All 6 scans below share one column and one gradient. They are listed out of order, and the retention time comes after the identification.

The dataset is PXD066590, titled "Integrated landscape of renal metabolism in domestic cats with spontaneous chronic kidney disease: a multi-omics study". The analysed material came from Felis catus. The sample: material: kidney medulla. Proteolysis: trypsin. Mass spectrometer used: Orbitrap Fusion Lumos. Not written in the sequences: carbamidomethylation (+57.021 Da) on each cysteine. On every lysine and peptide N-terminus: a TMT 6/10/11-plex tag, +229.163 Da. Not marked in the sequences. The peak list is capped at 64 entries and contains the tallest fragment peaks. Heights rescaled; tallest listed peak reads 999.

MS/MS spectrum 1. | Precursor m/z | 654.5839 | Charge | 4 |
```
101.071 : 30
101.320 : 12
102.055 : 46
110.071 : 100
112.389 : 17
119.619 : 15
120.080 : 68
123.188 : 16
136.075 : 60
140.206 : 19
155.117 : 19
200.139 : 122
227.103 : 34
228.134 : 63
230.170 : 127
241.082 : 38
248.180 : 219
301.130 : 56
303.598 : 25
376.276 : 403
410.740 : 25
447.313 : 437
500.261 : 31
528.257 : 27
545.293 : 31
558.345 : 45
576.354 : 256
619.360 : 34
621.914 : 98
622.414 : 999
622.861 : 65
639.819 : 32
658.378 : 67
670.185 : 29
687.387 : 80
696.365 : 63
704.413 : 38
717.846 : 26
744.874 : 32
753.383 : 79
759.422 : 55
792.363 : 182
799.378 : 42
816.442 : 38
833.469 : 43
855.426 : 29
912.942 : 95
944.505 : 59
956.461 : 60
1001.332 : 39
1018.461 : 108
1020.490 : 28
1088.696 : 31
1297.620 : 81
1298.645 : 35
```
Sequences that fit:
- NLYHSEAFSINFGDSQEAK	confident, 99%
Annotation:
101.071  imm. Q
102.055  imm. E
110.071  imm. H
120.080  imm. F
136.075  imm. Y
230.170  tag ion
376.276  y1
447.313  y2
558.345  y3-H2O
576.354  y3
639.819  b9++
687.387  y4-NH3
696.365  b10++
704.413  y4
744.874  b11-NH3++
753.383  b11++
855.426  b13++
912.942  b14++
956.461  b15++
1020.490  b16++
tR = 82.9 min

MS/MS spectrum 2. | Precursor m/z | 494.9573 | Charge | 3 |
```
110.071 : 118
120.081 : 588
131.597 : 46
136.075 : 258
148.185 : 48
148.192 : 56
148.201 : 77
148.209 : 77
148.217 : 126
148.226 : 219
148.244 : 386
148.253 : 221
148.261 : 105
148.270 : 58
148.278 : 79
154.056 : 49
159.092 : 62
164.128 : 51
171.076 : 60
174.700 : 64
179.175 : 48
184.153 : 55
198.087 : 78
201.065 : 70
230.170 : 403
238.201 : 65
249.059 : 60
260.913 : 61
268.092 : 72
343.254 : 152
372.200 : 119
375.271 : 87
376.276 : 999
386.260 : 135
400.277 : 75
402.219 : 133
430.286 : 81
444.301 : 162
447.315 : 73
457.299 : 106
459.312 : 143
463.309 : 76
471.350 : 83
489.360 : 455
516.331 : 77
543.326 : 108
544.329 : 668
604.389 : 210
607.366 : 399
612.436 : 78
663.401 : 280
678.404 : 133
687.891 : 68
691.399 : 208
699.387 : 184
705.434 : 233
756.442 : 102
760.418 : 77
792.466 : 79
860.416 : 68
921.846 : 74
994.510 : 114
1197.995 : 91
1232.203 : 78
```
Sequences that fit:
- ISNFSTDIK	confident, 99%
Annotation:
120.081  imm. F
230.170  tag ion
343.254  b1
376.276  y1
430.286  b2
471.350  y2-H2O
489.360  y2
516.331  a3
544.329  b3
604.389  y3
663.401  a4
691.399  b4
705.434  y4
760.418  b5-H2O
792.466  y5
994.510  b7
tR = 91.1 min

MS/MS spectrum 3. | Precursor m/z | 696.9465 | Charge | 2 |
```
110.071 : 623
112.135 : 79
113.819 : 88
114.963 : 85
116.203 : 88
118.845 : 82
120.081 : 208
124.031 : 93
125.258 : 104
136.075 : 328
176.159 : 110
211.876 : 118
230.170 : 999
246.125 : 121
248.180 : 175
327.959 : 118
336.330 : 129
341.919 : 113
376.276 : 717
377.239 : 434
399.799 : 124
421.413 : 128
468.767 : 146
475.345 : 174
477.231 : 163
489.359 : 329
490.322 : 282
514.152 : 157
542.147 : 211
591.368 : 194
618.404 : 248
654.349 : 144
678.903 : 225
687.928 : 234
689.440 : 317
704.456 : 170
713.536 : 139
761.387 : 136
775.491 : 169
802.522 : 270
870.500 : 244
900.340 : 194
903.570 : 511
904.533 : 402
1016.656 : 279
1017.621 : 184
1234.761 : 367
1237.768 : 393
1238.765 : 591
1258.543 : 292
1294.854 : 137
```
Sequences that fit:
- FITLAELK	confident, 99%
Annotation:
120.081  imm. F
230.170  tag ion
376.276  y1
377.239  b1
489.359  y2
490.322  b2
591.368  b3
618.404  y3
689.440  y4
704.456  b4
775.491  b5
802.522  y5
903.570  y6
904.533  b6
1016.656  y7
1017.621  b7
tR = 140.2 min

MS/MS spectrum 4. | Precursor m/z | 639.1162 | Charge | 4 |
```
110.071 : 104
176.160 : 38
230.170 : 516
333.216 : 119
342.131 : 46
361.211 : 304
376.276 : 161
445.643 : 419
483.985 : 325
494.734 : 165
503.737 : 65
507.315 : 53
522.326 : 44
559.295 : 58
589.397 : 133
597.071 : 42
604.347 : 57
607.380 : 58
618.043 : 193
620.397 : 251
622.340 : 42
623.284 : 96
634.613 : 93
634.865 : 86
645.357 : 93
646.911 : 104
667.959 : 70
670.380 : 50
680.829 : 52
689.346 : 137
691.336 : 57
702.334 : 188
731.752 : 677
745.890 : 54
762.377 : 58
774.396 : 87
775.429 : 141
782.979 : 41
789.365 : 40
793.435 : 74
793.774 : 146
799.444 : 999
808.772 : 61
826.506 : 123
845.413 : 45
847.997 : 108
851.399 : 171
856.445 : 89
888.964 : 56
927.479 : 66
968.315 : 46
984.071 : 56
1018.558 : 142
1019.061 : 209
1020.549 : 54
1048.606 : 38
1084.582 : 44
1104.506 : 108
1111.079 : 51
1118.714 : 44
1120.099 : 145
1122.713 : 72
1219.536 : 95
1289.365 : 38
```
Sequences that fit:
- MPEDSLSDDKKPFK	confident, 99%
Annotation:
230.170  tag ion
333.216  a1
342.131  int(PED)
361.211  b1
376.276  y1
445.643  y5+++
483.985  y6+++
522.326  y7+++
618.043  y10+++
620.397  y3
634.613  parent-H2O++++
634.865  parent-NH3++++
645.357  b11+++
667.959  y5++
702.334  b4
731.752  y13+++
789.365  b5
826.506  y8++
984.071  y11++
1048.606  y12++
1104.506  b8
1219.536  b9
tR = 75.0 min

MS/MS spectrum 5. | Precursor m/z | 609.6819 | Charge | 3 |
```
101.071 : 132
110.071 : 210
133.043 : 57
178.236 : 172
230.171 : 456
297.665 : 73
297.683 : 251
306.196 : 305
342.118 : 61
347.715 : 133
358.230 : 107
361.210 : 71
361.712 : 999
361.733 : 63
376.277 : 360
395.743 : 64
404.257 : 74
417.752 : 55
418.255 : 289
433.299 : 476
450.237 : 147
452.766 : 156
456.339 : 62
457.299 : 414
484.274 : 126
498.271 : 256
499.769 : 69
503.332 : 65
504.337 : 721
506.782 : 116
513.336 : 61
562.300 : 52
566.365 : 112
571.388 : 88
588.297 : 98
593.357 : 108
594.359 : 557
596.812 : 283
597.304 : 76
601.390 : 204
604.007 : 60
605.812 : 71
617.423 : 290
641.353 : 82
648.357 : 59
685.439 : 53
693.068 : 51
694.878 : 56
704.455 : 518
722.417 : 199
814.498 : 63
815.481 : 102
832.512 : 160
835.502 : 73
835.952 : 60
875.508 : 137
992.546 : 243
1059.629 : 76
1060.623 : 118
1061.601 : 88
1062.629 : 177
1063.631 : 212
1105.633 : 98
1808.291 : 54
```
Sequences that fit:
- GAVHQLCQSLAGK	confident, 99%
Annotation:
101.071  imm. Q
110.071  imm. H
133.043  imm. C(cam)
230.171  tag ion
297.683  b4++
358.230  b2
361.712  b5++
376.277  y1
418.255  b6++
433.299  y2
457.299  b3
498.271  b7++
504.337  y3
562.300  b8++
566.365  a4
594.359  b4
596.812  b9-H2O++
597.304  b9-NH3++
604.007  parent-NH3+++
605.812  b9++
617.423  y4
704.455  y5
722.417  b5
814.498  y6-H2O
815.481  y6-NH3
832.512  y6
835.502  b6
992.546  y7
1105.633  y8
tR = 45.2 min

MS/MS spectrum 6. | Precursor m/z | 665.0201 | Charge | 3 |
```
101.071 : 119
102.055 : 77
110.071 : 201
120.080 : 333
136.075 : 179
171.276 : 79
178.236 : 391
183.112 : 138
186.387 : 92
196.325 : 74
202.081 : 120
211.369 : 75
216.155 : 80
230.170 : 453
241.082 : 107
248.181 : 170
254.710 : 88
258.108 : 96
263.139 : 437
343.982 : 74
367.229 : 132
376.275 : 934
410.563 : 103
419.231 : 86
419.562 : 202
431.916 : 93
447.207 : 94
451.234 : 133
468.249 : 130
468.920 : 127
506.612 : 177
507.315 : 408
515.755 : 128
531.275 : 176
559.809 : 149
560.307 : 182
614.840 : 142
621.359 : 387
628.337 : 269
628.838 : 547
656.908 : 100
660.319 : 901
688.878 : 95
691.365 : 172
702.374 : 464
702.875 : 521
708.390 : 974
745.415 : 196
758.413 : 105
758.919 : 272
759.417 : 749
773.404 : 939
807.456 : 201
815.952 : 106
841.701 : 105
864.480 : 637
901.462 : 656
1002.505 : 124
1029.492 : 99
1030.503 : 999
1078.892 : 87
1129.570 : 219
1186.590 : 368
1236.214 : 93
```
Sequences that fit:
- WDELQEVGVSNMK	confident, 99%
Annotation:
101.071  imm. Q
102.055  imm. E
202.081  int(SN)
230.170  tag ion
258.108  int(QE)
376.275  y1
507.315  y2
531.275  b2
621.359  y3
660.319  b3
691.365  y4-NH3
708.390  y4
773.404  b4
807.456  y5
864.480  y6
901.462  b5
1002.505  a6
1030.503  b6
1129.570  b7
1186.590  b8
tR = 131.3 min